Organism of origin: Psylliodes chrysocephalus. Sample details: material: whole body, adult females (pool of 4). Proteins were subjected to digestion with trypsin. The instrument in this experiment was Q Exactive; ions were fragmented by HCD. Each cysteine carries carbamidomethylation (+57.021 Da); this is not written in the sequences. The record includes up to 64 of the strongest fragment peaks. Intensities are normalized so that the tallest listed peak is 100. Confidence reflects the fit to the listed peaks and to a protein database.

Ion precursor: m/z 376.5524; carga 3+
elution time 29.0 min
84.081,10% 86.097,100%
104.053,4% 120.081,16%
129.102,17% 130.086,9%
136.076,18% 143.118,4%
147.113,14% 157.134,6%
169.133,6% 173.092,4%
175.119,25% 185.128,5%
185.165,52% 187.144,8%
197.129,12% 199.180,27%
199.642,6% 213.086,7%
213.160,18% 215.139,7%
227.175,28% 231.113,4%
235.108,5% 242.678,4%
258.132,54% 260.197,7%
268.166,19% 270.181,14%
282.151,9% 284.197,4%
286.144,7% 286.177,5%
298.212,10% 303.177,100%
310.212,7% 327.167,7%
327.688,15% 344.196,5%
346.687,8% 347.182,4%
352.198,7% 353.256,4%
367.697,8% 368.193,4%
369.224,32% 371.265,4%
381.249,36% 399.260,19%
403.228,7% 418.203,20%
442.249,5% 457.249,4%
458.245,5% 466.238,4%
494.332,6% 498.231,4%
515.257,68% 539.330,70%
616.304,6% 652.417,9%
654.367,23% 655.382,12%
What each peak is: 175.119 y1 | 303.177 y2 | 418.203 y3 | 515.257 y4 | 258.132 y4^2+ | 616.304 y5 | 227.175 b2 | 298.212 b3 | 399.260 b4 | 498.231 y4-17 | 381.249 b4-18 | 494.332 b5-18 | 199.180 a2 | 371.265 a4 | 157.134 int. LA-28 | 173.092 int. AT | 185.128 int. LA | 187.144 int. TI-28 | 197.129 int. TI-18 | 213.086 int. PD | 215.139 int. TI | 268.166 int. LAT-18 | 286.177 int. LAT | 86.097 L/I immonium
Best match: ILATITPDQR
Estimated confidence: confident
PTMs: none | Chemical formula: C49H86N14O16 | Theoretical neutral mass: 1126.6346 Da | Precursor error: +0.7 ppm | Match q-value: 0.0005 | From protein: Uncharacterized protein (PSYICH_LOCUS665, A0A9P0CKB1) | Position in protein: 368-377 | Organism: Psylliodes chrysocephalus | Observed mass: 1126.635 Da | Order taken from the database: none